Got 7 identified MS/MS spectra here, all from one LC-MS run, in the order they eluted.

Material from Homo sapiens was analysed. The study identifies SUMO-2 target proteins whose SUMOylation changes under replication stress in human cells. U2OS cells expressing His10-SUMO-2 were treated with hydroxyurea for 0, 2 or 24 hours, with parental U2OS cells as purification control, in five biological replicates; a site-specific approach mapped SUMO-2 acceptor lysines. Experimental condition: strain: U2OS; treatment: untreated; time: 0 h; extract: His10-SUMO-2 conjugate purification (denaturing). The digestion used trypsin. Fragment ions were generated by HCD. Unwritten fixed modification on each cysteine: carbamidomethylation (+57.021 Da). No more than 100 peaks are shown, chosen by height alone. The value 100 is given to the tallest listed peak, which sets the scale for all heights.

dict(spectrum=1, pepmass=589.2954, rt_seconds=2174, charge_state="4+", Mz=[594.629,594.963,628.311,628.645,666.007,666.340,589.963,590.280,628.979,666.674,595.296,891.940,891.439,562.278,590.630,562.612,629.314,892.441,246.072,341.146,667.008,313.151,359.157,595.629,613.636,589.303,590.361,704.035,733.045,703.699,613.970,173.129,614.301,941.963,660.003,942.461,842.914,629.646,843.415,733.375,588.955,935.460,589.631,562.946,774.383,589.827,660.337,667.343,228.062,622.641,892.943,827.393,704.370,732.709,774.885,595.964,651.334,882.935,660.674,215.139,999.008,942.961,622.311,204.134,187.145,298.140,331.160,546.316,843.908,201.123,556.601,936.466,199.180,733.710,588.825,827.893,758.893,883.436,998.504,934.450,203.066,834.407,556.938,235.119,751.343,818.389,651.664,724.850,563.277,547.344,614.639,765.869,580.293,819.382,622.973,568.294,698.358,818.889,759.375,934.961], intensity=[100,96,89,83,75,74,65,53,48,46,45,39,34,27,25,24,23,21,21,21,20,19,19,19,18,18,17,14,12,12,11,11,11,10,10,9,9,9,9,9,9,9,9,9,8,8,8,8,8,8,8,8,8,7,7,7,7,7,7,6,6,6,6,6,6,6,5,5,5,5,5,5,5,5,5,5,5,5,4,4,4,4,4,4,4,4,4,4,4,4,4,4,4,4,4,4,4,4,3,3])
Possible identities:
1) (carb)-DSLITPHVSRSSTPRESPCGK: firm
Chemical formula: C96H160N32O35S | Bond coverage: 9 of 20 | Neutral mass: 2353.152 Da
Peak assignments: y16^3 594.629; y16^3 isotope 594.963; y17^3 628.311; y17^3 isotope 628.645; y18^3 666.007; y18^3 isotope 666.340; y17^3 2nd isotope 628.979; y18^3 2nd isotope 666.674; y16^3 2nd isotope 595.296; y16^2 isotope 891.940; y16^2 891.439; y15^3 562.278; y15^3 isotope 562.612; y17^3 3rd isotope 629.314; y16^2 2nd isotope 892.441; b2 246.072; b3-H2O 341.146; y18^3 3rd isotope 667.008; b3 359.157; y16^3 3rd isotope 595.629; y19^3 isotope 704.035; y20^3 isotope 733.045; y19^3 703.699; internal SL-CO 173.129; y17^2 941.963; y17^2 isotope 942.461; y15^2 842.914; y15^2 isotope 843.415; y20^3 2nd isotope 733.375; y15^3 2nd isotope 562.946; y14^2 774.383; b2-H2O 228.062; y16^2 3rd isotope 892.943; y19^3 2nd isotope 704.370; y20^3 732.709; y14^2 isotope 774.885; internal IT 215.139; y18^2 isotope 999.008; y17^2 2nd isotope 942.961; y2 204.134; internal IT-CO 187.145; a3 331.160; internal SL 201.123; y20^3 3rd isotope 733.710; y18^2 998.504; y15-NH3^2 834.407; internal PH 235.119; y13^2 724.850; y15^3 3rd isotope 563.277; y14-NH3^2 765.869

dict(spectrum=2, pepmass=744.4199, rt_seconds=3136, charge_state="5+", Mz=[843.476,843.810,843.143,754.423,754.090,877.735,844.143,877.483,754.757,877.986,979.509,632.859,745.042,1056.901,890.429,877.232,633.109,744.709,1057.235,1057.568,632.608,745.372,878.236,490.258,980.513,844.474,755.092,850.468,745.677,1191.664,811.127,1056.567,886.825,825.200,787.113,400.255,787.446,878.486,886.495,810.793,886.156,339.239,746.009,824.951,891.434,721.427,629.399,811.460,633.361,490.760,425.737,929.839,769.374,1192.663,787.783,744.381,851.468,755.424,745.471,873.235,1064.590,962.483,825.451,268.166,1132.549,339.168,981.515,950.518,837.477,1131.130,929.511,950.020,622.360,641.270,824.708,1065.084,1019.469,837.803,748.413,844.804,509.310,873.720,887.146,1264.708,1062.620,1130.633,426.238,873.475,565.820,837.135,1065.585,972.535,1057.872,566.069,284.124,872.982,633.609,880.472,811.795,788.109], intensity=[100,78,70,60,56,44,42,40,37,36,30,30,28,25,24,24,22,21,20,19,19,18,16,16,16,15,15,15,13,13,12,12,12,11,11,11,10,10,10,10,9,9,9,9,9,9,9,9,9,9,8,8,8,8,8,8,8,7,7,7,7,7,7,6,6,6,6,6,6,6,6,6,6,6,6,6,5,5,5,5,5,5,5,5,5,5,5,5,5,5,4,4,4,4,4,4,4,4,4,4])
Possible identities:
1) VLPIKPADVEEPAVPQTPRVASIQGRPQDTKPGVK: good
Chemical formula: C165H277N47O50 | Bond coverage: 8 of 34 | Neutral mass: 3717.063 Da
Peak assignments: y24^3 isotope 843.476; y24^3 2nd isotope 843.810; y24^3 843.143; y21^3 isotope 754.423; y21^3 754.090; y24^3 3rd isotope 844.143; y21^3 2nd isotope 754.757; y30^3 isotope 1056.901; y30^3 2nd isotope 1057.235; y30^3 3rd isotope 1057.568; y21^3 3rd isotope 755.092; b11 1191.664; y23^3 isotope 811.127; y30^3 1056.567; y25^3 2nd isotope 886.825; y22^3 787.113; y4 400.255; y22^3 isotope 787.446; y25^3 isotope 886.495; y23^3 810.793; y25^3 886.156; internal PIK 339.239; y6 629.399; y23^3 2nd isotope 811.460; b11 isotope 1192.663; y22^3 2nd isotope 787.783; internal PAV 268.166; y21^2 isotope 1131.130; internal PIKPAD 622.360; b10 1062.620; y21^2 1130.633; internal VPQT 426.238; internal PAD 284.124; y23^3 3rd isotope 811.795

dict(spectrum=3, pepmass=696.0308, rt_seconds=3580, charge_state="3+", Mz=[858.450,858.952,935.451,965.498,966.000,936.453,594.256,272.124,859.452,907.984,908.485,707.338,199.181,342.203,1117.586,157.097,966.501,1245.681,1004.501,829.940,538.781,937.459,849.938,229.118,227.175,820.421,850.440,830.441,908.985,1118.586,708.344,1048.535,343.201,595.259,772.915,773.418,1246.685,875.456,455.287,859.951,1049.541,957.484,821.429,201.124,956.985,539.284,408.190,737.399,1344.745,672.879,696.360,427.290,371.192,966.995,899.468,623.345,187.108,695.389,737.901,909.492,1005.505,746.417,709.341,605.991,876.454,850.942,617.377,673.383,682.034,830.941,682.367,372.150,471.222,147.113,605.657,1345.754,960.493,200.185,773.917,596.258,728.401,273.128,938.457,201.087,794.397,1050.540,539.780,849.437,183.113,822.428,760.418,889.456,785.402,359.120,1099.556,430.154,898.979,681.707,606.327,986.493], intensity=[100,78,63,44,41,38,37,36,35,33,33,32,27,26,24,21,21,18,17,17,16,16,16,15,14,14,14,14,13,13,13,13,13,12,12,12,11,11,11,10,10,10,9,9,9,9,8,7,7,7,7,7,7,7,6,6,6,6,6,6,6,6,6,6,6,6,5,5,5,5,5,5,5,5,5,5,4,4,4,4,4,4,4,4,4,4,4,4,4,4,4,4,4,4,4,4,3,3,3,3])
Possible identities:
1) (carb)-LDVGNAEVKLEEENRSLK: firm
Chemical formula: C87H148N26O33 | Bond coverage: 14 of 17 | Neutral mass: 2085.071 Da
Peak assignments: y15^2 858.450; y15^2 isotope 858.952; y17^2 965.498; y17^2 isotope 966.000; b2 272.124; y15^2 2nd isotope 859.452; y16^2 907.984; y16^2 isotope 908.485; y9 1117.586; b1 157.097; y17^2 2nd isotope 966.501; y10 1245.681; y8 1004.501; y14^2 829.940; y15-NH3^2 849.938; internal EV 229.118; y15-NH3^2 isotope 850.440; y14^2 isotope 830.441; y16^2 2nd isotope 908.985; y9 isotope 1118.586; a3 343.201; y13^2 772.915; y13^2 isotope 773.418; y10 isotope 1246.685; y7 875.456; y15^2 3rd isotope 859.951; y17-NH3^2 isotope 957.484; internal SL 201.124; y17-NH3^2 956.985; y12^2 737.399; y11 1344.745; y11^2 672.879; b3 371.192; y17^2 3rd isotope 966.995; y16-NH3^2 899.468; y10^2 623.345; y12^2 isotope 737.901; y16^2 3rd isotope 909.492; y8 isotope 1005.505; y6 746.417; y16^3 isotope 605.991; y7 isotope 876.454; y15-NH3^2 2nd isotope 850.942; y5 617.377; y11^2 isotope 673.383; y14^2 2nd isotope 830.941; internal GNAE 372.150; y1 147.113; y16^3 605.657; y11 isotope 1345.754; y13^2 2nd isotope 773.917; y6-H2O 728.401; b2 isotope 273.128; internal AE 201.087; y15-H2O^2 849.437; internal SL-H2O 183.113; y16-H2O^2 898.979; y16^3 2nd isotope 606.327; y8-H2O 986.493

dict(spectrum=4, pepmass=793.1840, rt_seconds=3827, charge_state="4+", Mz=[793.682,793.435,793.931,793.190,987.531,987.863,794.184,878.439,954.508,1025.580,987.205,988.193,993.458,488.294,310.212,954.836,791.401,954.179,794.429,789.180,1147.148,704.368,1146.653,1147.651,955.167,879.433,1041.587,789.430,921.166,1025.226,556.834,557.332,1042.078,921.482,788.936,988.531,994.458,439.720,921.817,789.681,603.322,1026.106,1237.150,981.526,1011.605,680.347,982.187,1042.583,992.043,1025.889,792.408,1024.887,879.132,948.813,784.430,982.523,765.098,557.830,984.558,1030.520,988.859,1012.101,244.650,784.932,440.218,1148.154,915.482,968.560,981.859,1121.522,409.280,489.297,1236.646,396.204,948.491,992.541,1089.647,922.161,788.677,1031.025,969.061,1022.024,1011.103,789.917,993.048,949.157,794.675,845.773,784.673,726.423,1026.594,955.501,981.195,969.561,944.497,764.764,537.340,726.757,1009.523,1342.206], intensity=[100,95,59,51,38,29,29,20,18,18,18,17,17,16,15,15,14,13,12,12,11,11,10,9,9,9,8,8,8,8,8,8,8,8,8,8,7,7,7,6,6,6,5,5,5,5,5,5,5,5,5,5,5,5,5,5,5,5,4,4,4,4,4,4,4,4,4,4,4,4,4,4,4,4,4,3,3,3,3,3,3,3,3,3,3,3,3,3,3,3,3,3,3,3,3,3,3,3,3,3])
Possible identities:
1) PLVVQVPTFARRSNVLTGLQDSSTDNRAK: firm
Chemical formula: C136H229N43O44 | Bond coverage: 14 of 28 | Neutral mass: 3168.707 Da
Peak assignments: y8 878.439; y26^3 isotope 954.508; y27^3 987.205; y9 993.458; y4 488.294; b3 310.212; y26^3 2nd isotope 954.836; y7 791.401; y26^3 954.179; b21^2 isotope 1147.148; y6 704.368; b21^2 1146.653; b21^2 2nd isotope 1147.651; y26^3 3rd isotope 955.167; y28^3 isotope 1025.226; y9 isotope 994.458; y8^2 439.720; y5 603.322; y7 isotope 792.408; y28^3 1024.887; b21^3 isotope 765.098; y4^2 244.650; y8^2 isotope 440.218; b21^2 3rd isotope 1148.154; b18^2 968.560; y10 1121.522; b4 409.280; y4 isotope 489.297; y7^2 396.204; prec-H2O^4 788.677; b18^2 isotope 969.061; b13^2 726.423; b18^2 2nd isotope 969.561; b21^3 764.764; b5 537.340

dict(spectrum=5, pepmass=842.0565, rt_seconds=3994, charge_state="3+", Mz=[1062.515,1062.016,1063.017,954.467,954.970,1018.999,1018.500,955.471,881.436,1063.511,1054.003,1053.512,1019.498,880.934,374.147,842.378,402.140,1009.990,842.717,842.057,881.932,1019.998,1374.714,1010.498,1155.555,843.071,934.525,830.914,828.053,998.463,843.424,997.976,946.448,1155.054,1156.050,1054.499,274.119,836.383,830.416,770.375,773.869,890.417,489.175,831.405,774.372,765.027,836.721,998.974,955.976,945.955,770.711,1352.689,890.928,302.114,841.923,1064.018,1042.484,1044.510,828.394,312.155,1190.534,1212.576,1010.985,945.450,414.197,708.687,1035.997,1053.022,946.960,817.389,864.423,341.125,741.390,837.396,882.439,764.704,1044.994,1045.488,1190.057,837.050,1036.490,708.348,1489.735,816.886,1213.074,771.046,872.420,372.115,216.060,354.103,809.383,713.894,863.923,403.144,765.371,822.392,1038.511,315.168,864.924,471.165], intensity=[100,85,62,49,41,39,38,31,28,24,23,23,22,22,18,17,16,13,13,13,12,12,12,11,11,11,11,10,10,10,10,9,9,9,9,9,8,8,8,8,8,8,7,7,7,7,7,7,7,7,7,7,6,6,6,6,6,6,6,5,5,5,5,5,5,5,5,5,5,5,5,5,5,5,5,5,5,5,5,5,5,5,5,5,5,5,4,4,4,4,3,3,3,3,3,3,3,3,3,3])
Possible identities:
1) (carb)-GDWSQFTLWQQGRRNENACK: firm
Chemical formula: C107H158N36O34S | Bond coverage: 8 of 19 | Neutral mass: 2523.148 Da
Peak assignments: y17^2 isotope 1062.515; y17^2 1062.016; y17^2 2nd isotope 1063.017; y15^2 954.467; y15^2 isotope 954.970; y16^2 isotope 1018.999; y16^2 1018.500; y15^2 2nd isotope 955.471; y14^2 isotope 881.436; y17^2 3rd isotope 1063.511; y17-NH3^2 1053.512; y16^2 2nd isotope 1019.498; y14^2 880.934; a3 374.147; b3 402.140; y16-NH3^2 1009.990; prec^3 842.057; y14^2 2nd isotope 881.932; y16^2 3rd isotope 1019.998; y16-NH3^2 isotope 1010.498; y18^2 isotope 1155.555; y13^2 isotope 830.914; y18^2 1155.054; y18^2 2nd isotope 1156.050; internal WS 274.119; prec-NH3^3 836.383; y13^2 830.416; y18^3 770.375; y12^2 773.869; b4 489.175; y12^2 isotope 774.372; prec-NH3^3 isotope 836.721; y15^2 3rd isotope 955.976; y15-NH3^2 945.955; y18^3 isotope 770.711; internal DW 302.114; y19^2 1212.576; y15-H2O^2 945.450; y17^3 isotope 708.687; y17-H2O^2 1053.022; y14^2 3rd isotope 882.439; prec-NH3^3 2nd isotope 837.050; y17^3 708.348; y19^2 isotope 1213.074; y18^3 2nd isotope 771.046; y14-NH3^2 872.420; b2 216.060; b3 isotope 403.144; b4-H2O 471.165

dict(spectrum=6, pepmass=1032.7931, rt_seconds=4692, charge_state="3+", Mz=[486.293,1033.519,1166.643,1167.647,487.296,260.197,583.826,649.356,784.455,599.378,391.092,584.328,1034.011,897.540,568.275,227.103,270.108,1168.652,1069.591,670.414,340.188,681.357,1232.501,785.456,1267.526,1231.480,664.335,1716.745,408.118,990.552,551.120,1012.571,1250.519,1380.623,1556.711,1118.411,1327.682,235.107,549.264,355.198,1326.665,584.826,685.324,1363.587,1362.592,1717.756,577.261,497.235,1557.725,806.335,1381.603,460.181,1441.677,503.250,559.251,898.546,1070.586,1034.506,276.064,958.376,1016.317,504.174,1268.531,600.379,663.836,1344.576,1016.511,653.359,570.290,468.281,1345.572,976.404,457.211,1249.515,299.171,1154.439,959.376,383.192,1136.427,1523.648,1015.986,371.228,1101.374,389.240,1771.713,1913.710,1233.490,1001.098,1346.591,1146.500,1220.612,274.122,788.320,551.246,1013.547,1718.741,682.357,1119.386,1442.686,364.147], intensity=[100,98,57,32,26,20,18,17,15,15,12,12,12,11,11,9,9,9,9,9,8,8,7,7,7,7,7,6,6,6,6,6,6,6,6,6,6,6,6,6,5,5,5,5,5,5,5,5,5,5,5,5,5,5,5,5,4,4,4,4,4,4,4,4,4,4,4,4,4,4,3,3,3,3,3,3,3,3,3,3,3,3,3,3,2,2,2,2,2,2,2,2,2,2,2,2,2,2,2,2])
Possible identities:
1) SFEGGVNDSTCLLCDDCPGDINALPELK: firm
Chemical formula: C128H202N34O49S3 | Bond coverage: 20 of 27 | Neutral mass: 3095.357 Da
Peak assignments: y4 486.293; y11 1166.643; y11 isotope 1167.647; y4 isotope 487.296; y2 260.197; y11^2 583.826; y7 784.455; y5 599.378; internal CDD 391.092; y11^2 isotope 584.328; y8 897.540; internal PGDINA 568.275; internal PE 227.103; internal PGD 270.108; y11 2nd isotope 1168.652; y10 1069.591; y6 670.414; internal LPE 340.188; y7 isotope 785.456; b12 1267.526; y15 1716.745; internal CDDC 551.120; y9 1012.571; b12-NH3 1250.519; b13 1380.623; y14 1556.711; b2 235.107; a6 549.264; y12 1326.665; y11^2 2nd isotope 584.826; b13-NH3 1363.587; b13-H2O 1362.592; y15 isotope 1717.756; b6 577.261; internal PGDIN 497.235; y14 isotope 1557.725; b8 806.335; b5-H2O 460.181; y13 1441.677; b6-H2O 559.251; y8 isotope 898.546; y10 isotope 1070.586; internal CD 276.064; internal LCDD 504.174; b12 isotope 1268.531; y5 isotope 600.379; y12^2 663.836; y4-H2O 468.281; b10-H2O 976.404; b12-H2O 1249.515; internal INA 299.171; b11 1154.439; internal PGDI 383.192; b11-H2O 1136.427; y3-H2O 371.228; y3 389.240; b17-NH3 1913.710; internal CL 274.122; b8-H2O 788.320; y13 isotope 1442.686; b3 364.147

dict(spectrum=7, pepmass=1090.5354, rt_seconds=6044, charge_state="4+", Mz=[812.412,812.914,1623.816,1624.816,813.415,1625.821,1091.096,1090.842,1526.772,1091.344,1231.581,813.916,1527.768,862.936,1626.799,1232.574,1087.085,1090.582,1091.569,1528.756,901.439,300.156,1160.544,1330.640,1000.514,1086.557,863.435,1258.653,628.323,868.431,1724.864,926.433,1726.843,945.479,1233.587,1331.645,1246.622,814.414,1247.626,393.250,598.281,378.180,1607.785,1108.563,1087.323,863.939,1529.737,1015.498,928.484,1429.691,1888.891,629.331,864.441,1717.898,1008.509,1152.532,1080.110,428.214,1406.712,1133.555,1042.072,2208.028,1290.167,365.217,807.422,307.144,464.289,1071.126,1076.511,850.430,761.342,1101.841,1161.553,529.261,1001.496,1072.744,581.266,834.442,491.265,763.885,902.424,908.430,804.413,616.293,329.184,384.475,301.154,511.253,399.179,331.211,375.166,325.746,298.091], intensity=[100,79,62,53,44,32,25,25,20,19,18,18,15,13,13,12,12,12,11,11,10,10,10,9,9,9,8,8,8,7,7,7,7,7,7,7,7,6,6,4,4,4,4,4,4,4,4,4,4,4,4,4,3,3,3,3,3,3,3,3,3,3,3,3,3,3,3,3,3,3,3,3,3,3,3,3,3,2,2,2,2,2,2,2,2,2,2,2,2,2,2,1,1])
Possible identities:
1) DLAQTSYFMATNSLHLTTFSLQYTPPVVACVCIHLACK via the M+1 peak: good
Chemical formula: C194H301N49O57S4 | Bond coverage: 19 of 37 | Neutral mass: 4358.112 Da (M+1 peak)
Peak assignments: y14^2 812.412; y14^2 isotope 812.914; y14 1623.816; y14 isotope 1624.816; y14^2 2nd isotope 813.415; y14 2nd isotope 1625.821; y13 1526.772; y10 1231.581; y14^2 3rd isotope 813.916; y13 isotope 1527.768; y15^2 862.936; y10 isotope 1232.574; y7 901.439; b3 300.156; y9 1160.544; y11 1330.640; y8 1000.514; y15^2 isotope 863.435; y5 628.323; y15 1724.864; b8 926.433; y10 2nd isotope 1233.587; y11 isotope 1331.645; internal PPVV 393.250; b6-H2O 598.281; y3 378.180; y19^2 1108.563; y15^2 2nd isotope 863.939; y35^4 1015.498; y5 isotope 629.331; y15^2 3rd isotope 864.441; y17^2 1008.509; b4 428.214; y2 307.144; internal PPVVA 464.289; b7-H2O 761.342; y9 isotope 1161.553; b5 529.261; y4 491.265; y13^2 763.885; b6 616.293; internal SLQ 329.184; y7^3 301.154; b5-H2O 511.253